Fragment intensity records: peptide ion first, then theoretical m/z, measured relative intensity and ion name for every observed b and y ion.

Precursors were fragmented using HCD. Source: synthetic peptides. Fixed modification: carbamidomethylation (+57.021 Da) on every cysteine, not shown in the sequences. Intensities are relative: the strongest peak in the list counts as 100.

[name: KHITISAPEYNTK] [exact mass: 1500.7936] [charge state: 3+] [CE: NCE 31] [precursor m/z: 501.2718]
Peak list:
- 147.113=3 "y1"
- 248.160=3 "y2"
- 266.161=4 "b2"
- 340.708=2 "b6^2"
- 362.203=5 "y3"
- 376.185=100 "y6^2"
- 379.245=5 "b3"
- 411.703=2 "y7^2"
- 480.293=8 "b4"
- 525.267=24 "y4"
- 593.377=5 "b5"
- 654.309=23 "y5"
- 680.409=7 "b6"
- 751.362=67 "y6"
- 822.399=6 "y7"
- 909.431=8 "y8"

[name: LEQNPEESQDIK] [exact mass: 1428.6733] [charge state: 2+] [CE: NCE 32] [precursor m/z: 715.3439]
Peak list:
- 147.113=11 "y1"
- 243.134=26 "b2"
- 260.197=19 "y2"
- 371.193=20 "b3"
- 375.224=7 "y3"
- 473.230=23 "y8^2"
- 485.235=8 "b4"
- 503.282=6 "y4"
- 530.251=2 "y9^2"
- 590.314=23 "y5"
- 594.281=1 "y10^2"
- 719.357=15 "y6"
- 848.400=8 "y7"
- 945.452=100 "y8"
- 1059.495=23 "y9"
- 1187.554=6 "y10"

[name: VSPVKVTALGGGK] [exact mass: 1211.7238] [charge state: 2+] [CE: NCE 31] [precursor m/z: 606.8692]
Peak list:
- 147.113=4 "y1"
- 187.108=6 "b2"
- 204.134=2 "y2"
- 261.156=3 "y3"
- 284.160=4 "b3"
- 318.177=7 "y4"
- 383.229=2 "b4"
- 415.758=14 "y9^2"
- 431.261=3 "y5"
- 465.293=3 "y10^2"
- 502.298=4 "y6"
- 511.324=2 "b5"
- 513.819=100 "y11^2"
- 557.335=43 "y12^2"
- 603.346=19 "y7"
- 610.392=2 "b6"
- 702.414=28 "y8"
- 830.509=30 "y9"
- 929.578=8 "y10"
- 1026.631=15 "y11"

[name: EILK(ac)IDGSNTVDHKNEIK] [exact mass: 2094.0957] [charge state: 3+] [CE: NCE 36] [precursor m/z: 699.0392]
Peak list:
- 147.113=60 "y1"
- 243.134=91 "b2"
- 260.197=54 "y2"
- 503.282=44 "y4"
- 526.324=16 "b4"
- 631.377=39 "y5"
- 671.341=70 "y12^2"
- 728.855=100 "y13^2"
- 768.436=87 "y6"
- 785.397=97 "y14^2"
- 870.450=16 "y15^2"
- 883.463=91 "y7"
- 982.532=13 "y8"
- 1083.579=13 "y9"
- 1341.676=20 "y12"
- 1456.703=26 "y13"

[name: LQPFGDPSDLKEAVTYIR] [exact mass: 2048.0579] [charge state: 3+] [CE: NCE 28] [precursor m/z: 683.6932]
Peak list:
- 175.119=1 "y1"
- 242.150=25 "b2"
- 546.824=3 "y9^2"
- 552.314=3 "y4"
- 651.382=3 "y5"
- 696.380=24 "y12^2"
- 722.420=4 "y6"
- 753.894=1 "y13^2"
- 782.404=10 "y14^2"
- 851.462=6 "y7"
- 855.938=10 "y15^2"
- 904.465=100 "y16^2"
- 979.557=3 "y8"
- 1092.641=2 "y9"
- 1391.753=8 "y12"

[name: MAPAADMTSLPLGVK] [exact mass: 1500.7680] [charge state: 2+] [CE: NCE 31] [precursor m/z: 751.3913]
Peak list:
- 147.113=6 "y1"
- 203.085=8 "b2"
- 246.181=3 "y2"
- 300.138=8 "b3"
- 303.203=10 "y3"
- 371.175=5 "b4"
- 416.287=2 "y4"
- 442.212=4 "b5"
- 513.340=61 "y5"
- 626.424=9 "y6"
- 650.352=100 "y13^2"
- 685.871=6 "y14^2"
- 713.456=22 "y7"
- 814.503=35 "y8"
- 945.544=24 "y9"
- 1060.571=33 "y10"
- 1131.608=45 "y11"
- 1202.645=24 "y12"
- 1299.698=12 "y13"

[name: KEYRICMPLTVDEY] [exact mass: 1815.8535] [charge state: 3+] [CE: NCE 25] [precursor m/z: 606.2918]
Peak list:
- 182.081=92 "y1"
- 311.124=6 "y2"
- 426.151=7 "y3"
- 491.236=4 "b7^2"
- 539.762=5 "b8^2"
- 577.309=2 "b4"
- 596.304=34 "b9^2"
- 626.267=2 "y5"
- 646.828=56 "b10^2"
- 696.362=47 "b11^2"
- 753.876=92 "b12^2"
- 818.397=100 "b13^2"
- 850.424=2 "b6"
- 981.464=6 "b7"

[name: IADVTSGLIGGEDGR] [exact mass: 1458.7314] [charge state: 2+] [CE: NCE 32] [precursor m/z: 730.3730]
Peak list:
- 175.119=4 "y1"
- 185.128=23 "b2"
- 232.140=48 "y2"
- 300.155=96 "b3"
- 347.167=12 "y3"
- 399.224=10 "b4"
- 476.210=3 "y4"
- 500.271=5 "b5"
- 533.231=15 "y5"
- 587.304=2 "b6"
- 590.253=89 "y6"
- 644.325=9 "b7"
- 703.337=58 "y7"
- 757.409=8 "b8"
- 816.421=18 "y8"
- 870.493=2 "b9"
- 873.442=55 "y9"
- 960.474=79 "y10"
- 1061.522=100 "y11"
- 1160.591=14 "y12"
- 1275.618=23 "y13"
- 1346.655=8 "y14"

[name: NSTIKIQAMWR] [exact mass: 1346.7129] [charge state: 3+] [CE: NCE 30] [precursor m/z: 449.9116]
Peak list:
- 175.119=23 "y1"
- 202.082=17 "b2"
- 246.623=7 "y3^2"
- 361.198=51 "y2"
- 402.713=2 "y6^2"
- 466.760=91 "y7^2"
- 492.239=42 "y3"
- 523.302=54 "y8^2"
- 563.276=79 "y4"
- 573.826=19 "y9^2"
- 617.342=29 "y10^2"
- 691.334=84 "y5"
- 804.419=100 "y6"
- 932.513=38 "y7"
- 1045.598=3 "y8"

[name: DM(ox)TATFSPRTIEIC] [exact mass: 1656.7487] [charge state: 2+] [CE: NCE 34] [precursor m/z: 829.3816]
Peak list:
- 179.048=100 "y1"
- 263.070=67 "b2"
- 292.133=28 "y2"
- 364.117=31 "b3"
- 421.175=2 "y3"
- 435.154=7 "b4"
- 536.202=5 "b5"
- 791.408=2 "y6"
- 888.461=33 "y7"
- 975.493=36 "y8"
- 1122.561=30 "y9"
- 1223.609=38 "y10"
- 1237.588=1 "b11"
- 1294.646=12 "y11"
- 1366.631=5 "b12"
- 1395.694=6 "y12"

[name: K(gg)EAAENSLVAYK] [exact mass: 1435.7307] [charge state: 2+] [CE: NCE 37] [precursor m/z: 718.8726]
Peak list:
- 147.113=100 "y1"
- 310.176=73 "y2"
- 372.188=31 "b2"
- 381.213=94 "y3"
- 422.693=14 "b7^2"
- 443.225=31 "b3"
- 480.282=63 "y4"
- 514.262=16 "b4"
- 643.305=15 "b5"
- 794.441=17 "y7"
- 844.380=32 "b7"
- 923.483=18 "y8"
- 957.464=23 "b8"
- 994.520=27 "y9"
- 1065.557=64 "y10"
- 1194.600=20 "y11"